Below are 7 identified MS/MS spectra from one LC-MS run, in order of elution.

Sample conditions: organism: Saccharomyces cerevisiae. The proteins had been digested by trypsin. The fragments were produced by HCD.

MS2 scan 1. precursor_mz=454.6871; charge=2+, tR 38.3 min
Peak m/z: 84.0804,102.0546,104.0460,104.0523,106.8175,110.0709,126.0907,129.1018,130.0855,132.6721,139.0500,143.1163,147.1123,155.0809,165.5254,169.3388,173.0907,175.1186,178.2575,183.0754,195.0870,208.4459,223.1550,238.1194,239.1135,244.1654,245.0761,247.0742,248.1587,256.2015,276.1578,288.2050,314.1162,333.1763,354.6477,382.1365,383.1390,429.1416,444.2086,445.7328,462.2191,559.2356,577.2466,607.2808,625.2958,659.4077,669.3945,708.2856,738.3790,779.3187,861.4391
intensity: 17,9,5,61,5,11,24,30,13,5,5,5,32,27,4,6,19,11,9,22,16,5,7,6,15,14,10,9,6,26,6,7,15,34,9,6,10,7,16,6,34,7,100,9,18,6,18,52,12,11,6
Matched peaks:
- 84.0804: Imm-K-NH3
- 102.0546: a1
- 104.0523: Imm-M
- 129.1018: y1-H2O
- 130.0855: y1-NH3
- 147.1123: y1
- 173.0907: a2
- 183.0754: b2-H2O
- 245.0761: internal DE
- 247.0742: internal MD
- 276.1578: y2
- 314.1162: b3-H2O
- 333.1763: y3
- 354.6477: y6++
- 429.1416: b4-H2O
- 444.2086: y4-H2O
- 462.2191: y4
- 559.2356: y5-H2O
- 577.2466: y5
- 708.2856: y6
- 779.3187: y7
Rank 1: EAMDEGEK (0.99)
PTMs: none; Precursor mass error: +0.4 ppm; Residues whose order the peaks leave open: none

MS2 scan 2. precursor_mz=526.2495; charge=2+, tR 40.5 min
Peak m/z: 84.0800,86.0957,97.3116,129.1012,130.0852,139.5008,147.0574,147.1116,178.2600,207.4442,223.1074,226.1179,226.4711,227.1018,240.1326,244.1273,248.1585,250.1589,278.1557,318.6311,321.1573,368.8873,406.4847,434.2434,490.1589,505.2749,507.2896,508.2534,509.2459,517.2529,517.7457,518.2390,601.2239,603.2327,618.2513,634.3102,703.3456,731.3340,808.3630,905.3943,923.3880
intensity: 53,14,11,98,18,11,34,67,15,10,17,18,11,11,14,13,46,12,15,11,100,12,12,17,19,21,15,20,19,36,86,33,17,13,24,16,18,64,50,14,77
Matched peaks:
- 84.0800: Imm-K-NH3
- 86.0957: Imm-L/I
- 129.1012: y1-H2O
- 130.0852: y1-NH3
- 147.1116: y1
- 226.1179: b2-H2O
- 227.1018: b2-NH3
- 244.1273: b2
- 321.1573: y2
- 434.2434: y3
- 490.1589: internal DC[+71.0371]EA
- 505.2749: y4
- 601.2239: b5-NH3
- 618.2513: b5
- 731.3340: b6
- 808.3630: y6
- 923.3880: y7
Rank 1: KDC[+71.0371]EAIC[+71.0371]K (0.90)

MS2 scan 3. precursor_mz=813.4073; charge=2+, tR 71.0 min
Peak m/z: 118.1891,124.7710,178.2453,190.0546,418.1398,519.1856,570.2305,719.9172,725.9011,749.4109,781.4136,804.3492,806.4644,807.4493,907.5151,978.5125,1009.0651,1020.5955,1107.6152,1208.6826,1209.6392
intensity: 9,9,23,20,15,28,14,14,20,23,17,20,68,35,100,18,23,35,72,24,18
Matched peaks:
- 190.0546: b1
- 418.1398: b3
- 519.1856: b4
- 781.4136: p-CH4SO++
- 806.4644: y7
- 907.5151: y8
- 1020.5955: y9
- 1107.6152: y10
- 1208.6826: y11
Rank 1: [+42.0106]-M[+15.9949]NNTSITGPQVLHR (0.90)
PTMs: acetylation on the N-terminus and oxidation on M1; Precursor mass error: +0.6 ppm; Residues whose order the peaks leave open: G8-R14

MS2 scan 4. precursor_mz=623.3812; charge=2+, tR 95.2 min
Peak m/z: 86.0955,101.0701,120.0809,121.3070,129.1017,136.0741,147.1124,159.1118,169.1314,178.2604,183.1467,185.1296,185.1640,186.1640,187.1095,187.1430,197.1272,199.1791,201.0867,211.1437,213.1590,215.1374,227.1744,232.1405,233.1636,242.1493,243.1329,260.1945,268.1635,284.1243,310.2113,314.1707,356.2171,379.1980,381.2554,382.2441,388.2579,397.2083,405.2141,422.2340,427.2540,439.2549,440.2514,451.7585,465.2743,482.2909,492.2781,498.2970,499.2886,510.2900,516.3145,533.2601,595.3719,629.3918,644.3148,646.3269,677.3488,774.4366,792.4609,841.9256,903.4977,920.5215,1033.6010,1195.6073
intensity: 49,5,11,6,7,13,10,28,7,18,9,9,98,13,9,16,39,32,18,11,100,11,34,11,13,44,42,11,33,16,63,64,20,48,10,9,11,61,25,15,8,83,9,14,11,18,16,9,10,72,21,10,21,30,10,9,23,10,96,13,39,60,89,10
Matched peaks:
- 86.0955: Imm-L/I
- 101.0701: Imm-Q
- 129.1017: y1-H2O
- 136.0741: Imm-Y
- 147.1124: y1
- 185.1640: a2
- 213.1590: b2
- 260.1945: y2
- 388.2579: y3
- 405.2141: internal IQY
- 499.2886: y4-NH3
- 516.3145: y4
- 629.3918: y5
- 792.4609: y6
- 903.4977: y7-NH3
- 920.5215: y7
- 1033.6010: y8
Rank 1: VIIQYLQQLK (0.99)
PTMs: none; Precursor mass error: -1.1 ppm; Residues whose order the peaks leave open: V1-I2

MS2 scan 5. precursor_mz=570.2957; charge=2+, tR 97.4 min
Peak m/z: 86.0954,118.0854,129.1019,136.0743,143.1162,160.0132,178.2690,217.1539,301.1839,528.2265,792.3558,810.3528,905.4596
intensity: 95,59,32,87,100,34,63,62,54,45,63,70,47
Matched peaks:
- 86.0954: Imm-L/I
- 118.0854: y1
- 136.0743: Imm-Y
- 217.1539: y2
- 792.3558: b7-H2O
- 810.3528: b7
Rank 1: YTSIESEIVV (0.90)
PTMs: none; Precursor mass error: +0.9 ppm; Residues whose order the peaks leave open: Y1-E7

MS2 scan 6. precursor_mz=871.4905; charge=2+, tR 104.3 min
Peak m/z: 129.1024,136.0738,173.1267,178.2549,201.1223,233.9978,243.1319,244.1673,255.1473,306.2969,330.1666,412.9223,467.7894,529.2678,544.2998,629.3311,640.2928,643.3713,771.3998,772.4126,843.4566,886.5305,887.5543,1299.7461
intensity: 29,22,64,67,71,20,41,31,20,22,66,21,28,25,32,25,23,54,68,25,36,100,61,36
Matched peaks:
- 129.1024: y1-H2O
- 136.0738: Imm-Y
- 173.1267: a2
- 201.1223: b2
- 244.1673: y2
- 330.1666: b3
- 886.5305: y8
- 1299.7461: y12
Rank 1: SLELDAQVPLYLGVPK (0.90)
PTMs: none; Precursor mass error: +0.1 ppm; Residues whose order the peaks leave open: S1-L2, D5-V8, P9-V14, P15-K16

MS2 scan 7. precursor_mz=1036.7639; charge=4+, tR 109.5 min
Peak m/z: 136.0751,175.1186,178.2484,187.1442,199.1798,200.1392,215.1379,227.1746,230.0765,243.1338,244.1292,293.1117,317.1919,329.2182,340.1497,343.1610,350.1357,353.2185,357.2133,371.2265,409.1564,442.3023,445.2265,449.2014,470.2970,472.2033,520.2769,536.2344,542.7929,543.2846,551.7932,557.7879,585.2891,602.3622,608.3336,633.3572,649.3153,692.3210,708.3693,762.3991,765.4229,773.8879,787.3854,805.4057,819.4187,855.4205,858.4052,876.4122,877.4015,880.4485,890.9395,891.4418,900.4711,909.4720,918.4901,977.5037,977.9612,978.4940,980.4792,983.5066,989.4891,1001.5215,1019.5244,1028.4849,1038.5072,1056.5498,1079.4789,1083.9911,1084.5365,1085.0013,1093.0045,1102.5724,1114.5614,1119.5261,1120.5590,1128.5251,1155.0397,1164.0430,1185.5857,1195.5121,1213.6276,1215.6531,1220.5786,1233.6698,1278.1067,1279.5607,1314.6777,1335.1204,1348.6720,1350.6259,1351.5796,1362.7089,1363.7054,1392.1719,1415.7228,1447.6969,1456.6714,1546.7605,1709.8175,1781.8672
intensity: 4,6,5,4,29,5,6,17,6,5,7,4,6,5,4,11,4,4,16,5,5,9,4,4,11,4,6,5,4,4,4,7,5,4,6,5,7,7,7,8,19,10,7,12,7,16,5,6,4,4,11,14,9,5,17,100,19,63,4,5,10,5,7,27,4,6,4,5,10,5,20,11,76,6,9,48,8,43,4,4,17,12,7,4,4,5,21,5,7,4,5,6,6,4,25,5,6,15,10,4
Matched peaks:
- 136.0751: Imm-Y
- 175.1186: y1
- 187.1442: internal TI-CO
- 199.1798: a2
- 215.1379: internal TI
- 227.1746: b2
- 230.0765: internal DN
- 243.1338: internal IE
- 244.1292: internal SGV
- 293.1117: internal YE
- 317.1919: y3
- 343.1610: internal LDN
- 350.1357: internal YEG
- 353.2185: b4-H2O
- 357.2133: internal ISGV
- 371.2265: b4
- 409.1564: internal C[+71.0371]AY
- 442.3023: a5
- 445.2265: internal TTIE
- 449.2014: internal GVYE
- 470.2970: b5
- 472.2033: internal ELDN
- 557.7879: y10++
- 602.3622: y6
- 633.3572: b6
- 708.3693: y13++
- 762.3991: b7
- 765.4229: y7
- 773.8879: y14++
- 819.4187: b8
- 855.4205: y15++
- 880.4485: y8
- 890.9395: y16++
- 891.4418: y16++ isotope
- 900.4711: b9-H2O
- 918.4901: b9
- 977.5037: y9
- 977.9612: y17++
- 1001.5215: b10-H2O
- 1019.5244: b10
- 1028.4849: y18++
- 1083.9911: y19-H2O++
- 1093.0045: y19++
- 1102.5724: b11-H2O
- 1114.5614: y10
- 1119.5261: y20-H2O++
- 1128.5251: y20++
- 1155.0397: y21-H2O++
- 1164.0430: y21++
- 1213.6276: y11
- 1215.6531: b12-H2O
- 1220.5786: y22++
- 1233.6698: b12
- 1314.6777: y12
- 1335.1204: y24++
- 1362.7089: b13
- 1363.7054: b13 isotope
- 1415.7228: y13
- 1546.7605: y14
- 1709.8175: y15
Rank 1: IISGVYEGVTTIELDNLAAETC[+71.0371]AYMTTVHPDYATLAAR (0.90)